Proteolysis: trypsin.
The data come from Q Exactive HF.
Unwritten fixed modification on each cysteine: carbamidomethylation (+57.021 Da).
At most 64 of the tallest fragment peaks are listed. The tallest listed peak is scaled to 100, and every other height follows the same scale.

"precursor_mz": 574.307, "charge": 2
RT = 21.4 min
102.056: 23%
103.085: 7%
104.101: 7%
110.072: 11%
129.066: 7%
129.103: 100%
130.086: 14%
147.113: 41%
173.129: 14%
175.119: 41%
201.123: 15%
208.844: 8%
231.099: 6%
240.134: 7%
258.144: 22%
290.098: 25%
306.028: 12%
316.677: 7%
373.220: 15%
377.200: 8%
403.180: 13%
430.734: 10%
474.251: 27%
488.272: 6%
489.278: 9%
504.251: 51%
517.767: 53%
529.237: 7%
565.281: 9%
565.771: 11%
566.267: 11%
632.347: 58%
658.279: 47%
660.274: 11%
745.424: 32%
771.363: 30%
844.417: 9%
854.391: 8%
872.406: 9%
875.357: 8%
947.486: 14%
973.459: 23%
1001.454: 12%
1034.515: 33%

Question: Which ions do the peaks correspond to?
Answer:
| m/z | ion |
|---|---|
| 175.119 | y1 |
| 504.251 | y4 |
| 632.347 | y5 |
| 316.677 | y5^2 |
| 745.424 | y6 |
| 373.220 | y6^2 |
| 430.734 | y7^2 |
| 947.486 | y8 |
| 474.251 | y8^2 |
| 1034.515 | y9 |
| 517.767 | y9^2 |
| 201.123 | b2 |
| 403.180 | b4 |
| 173.129 | a2 |
| 290.098 | int SSD |

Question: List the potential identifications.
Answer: ISSDIKSQNR 99%

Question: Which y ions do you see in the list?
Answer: y1, y4, y5, y6, y7, y8 and y9.